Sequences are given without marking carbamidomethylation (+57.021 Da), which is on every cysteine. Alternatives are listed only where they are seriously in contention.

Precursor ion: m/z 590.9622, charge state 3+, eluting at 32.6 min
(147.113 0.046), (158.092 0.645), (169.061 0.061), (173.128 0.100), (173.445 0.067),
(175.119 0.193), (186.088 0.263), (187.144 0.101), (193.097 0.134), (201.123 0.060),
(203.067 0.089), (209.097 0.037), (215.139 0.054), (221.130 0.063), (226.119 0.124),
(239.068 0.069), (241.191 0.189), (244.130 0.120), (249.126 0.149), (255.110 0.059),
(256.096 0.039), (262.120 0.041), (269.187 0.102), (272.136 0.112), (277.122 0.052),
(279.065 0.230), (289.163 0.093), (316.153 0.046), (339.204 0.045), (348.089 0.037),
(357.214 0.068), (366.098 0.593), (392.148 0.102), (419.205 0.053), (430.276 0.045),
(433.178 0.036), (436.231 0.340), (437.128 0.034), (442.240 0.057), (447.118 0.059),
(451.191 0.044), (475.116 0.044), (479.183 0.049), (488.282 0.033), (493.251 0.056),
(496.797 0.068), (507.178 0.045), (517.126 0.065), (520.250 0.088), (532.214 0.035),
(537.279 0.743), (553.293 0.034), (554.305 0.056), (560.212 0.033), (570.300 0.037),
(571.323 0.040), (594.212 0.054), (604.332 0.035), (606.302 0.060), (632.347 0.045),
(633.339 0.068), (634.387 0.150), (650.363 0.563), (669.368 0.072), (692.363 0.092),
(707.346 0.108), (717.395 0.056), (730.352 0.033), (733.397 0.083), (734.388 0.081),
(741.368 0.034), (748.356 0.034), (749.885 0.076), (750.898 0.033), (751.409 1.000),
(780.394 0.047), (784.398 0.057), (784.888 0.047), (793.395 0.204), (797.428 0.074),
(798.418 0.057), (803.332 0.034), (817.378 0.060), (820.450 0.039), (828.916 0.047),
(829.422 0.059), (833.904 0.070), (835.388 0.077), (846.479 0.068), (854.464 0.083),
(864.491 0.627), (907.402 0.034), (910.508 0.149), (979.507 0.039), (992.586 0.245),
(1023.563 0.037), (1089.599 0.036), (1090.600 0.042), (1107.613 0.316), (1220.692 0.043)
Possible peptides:
  NASDM[Dioxidation]IDKLTLTFNR - probable
Monoisotopic mass: 1769.8618 Da; Precursor error: +1.7 ppm; Matched intensity: 73%; Observed mass: 1769.865 Da; Residues whose order the peaks leave open: none
Peak assignments: 158.092 [a(2)], 169.061 [b(2)-17], 175.119 [y(1)], 186.088 [b(2)], 187.144 [int. LT-28], 203.067 [int. SD], 215.139 [int. LT], 244.130 [int. DK], 249.126 [int. M[Dioxidation]I-28], 255.110 [b(3)-18], 256.096 [b(3)-17], 262.120 [int. FN], 272.136 [y(2)-17], 277.122 [int. M[Dioxidation]I], 279.065 [int. DM[Dioxidation]], 289.163 [y(2)], 357.214 [int. IDK], 366.098 [int. SDM[Dioxidation]], 392.148 [int. DM[Dioxidation]I], 419.205 [y(3)-17], 436.231 [y(3)], 479.183 [int. SDM[Dioxidation]I], 488.282 [y(8)-17(2+)], 496.797 [y(8)(2+)], 507.178 [int. DM[Dioxidation]ID], 520.250 [y(4)-17], 537.279 [y(4)], 554.305 [y(9)(2+)], 632.347 [y(5)-18], 633.339 [y(5)-17], 650.363 [y(5)], 692.363 [y(11)(2+)], 733.397 [y(6)-18], 734.388 [y(6)-17], 741.368 [y(12)-17(2+)], 749.885 [y(12)(2+)], 751.409 [y(6)], 784.398 [y(13)-18(2+)], 784.888 [y(13)-17(2+)], 793.395 [y(13)(2+)], 828.916 [y(14)(2+)], 829.422 [y(14)(2+) iso1], 846.479 [y(7)-18], 864.491 [y(7)], 992.586 [y(8)], 1089.599 [y(9)-18], 1090.600 [y(9)-17], 1107.613 [y(9)], 1220.692 [y(10)]

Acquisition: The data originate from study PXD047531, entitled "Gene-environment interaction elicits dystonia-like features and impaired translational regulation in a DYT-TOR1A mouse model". Sample: Mus musculus. Tissue lysed in RIPA buffer, acetone precipitated, reduced and alkylated, separated by SDS-PAGE, each lane cut into 15 slices and digested in-gel with trypsin; nanoLC-MS/MS on Orbitrap Fusion, 30 min C18 gradient, HCD, data-dependent label-free acquisition. Conditions of this sample: material: cerebral cortex; treatment: naive (no nerve injury); fraction: 5. The protease here was trypsin. Spectra from Orbitrap Fusion, fragmentation method HCD.